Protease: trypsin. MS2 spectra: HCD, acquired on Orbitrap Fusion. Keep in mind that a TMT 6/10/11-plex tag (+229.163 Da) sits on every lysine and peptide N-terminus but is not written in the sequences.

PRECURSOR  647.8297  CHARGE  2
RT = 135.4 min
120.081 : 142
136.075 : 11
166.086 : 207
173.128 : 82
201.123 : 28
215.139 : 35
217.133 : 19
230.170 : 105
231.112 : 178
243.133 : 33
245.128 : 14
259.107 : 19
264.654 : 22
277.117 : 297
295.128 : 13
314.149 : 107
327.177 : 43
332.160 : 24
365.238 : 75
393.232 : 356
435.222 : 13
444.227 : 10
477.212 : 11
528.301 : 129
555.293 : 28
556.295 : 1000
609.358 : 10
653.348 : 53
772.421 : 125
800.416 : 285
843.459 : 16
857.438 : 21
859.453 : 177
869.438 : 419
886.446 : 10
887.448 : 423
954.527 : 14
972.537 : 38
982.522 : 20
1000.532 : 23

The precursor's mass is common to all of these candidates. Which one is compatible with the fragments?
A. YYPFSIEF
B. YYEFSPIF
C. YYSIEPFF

Answer: A, YYPFSIEF. Looking at matched b and y ions, we get 8 for A, 3 for B and 4 for C.

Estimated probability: 0.99
Ions assigned: 556.295 [b2] | 887.448 [b5] | 869.438 [b5-H2O] | 393.232 [b1] | 277.117 [y2-H2O] | 800.416 [b4] | 166.086 [y1] | 859.453 [a5] | 120.081 [F immonium] | 528.301 [a2] | 772.421 [a4] | 314.149 [internal-PFS-H2O] | 230.170 [tag ion] | 173.128 [internal-SI-CO] | 365.238 [a1] | 653.348 [b3] | 972.537 [a6] | 215.139 [internal-IE-CO] | 243.133 [internal-IE] | 201.123 [internal-SI] | 332.160 [internal-PFS] | 1000.532 [b6] | 982.522 [b6-H2O] | 217.133 [internal-PF-CO] | 245.128 [internal-PF] | 295.128 [y2] | 136.075 [Y immonium]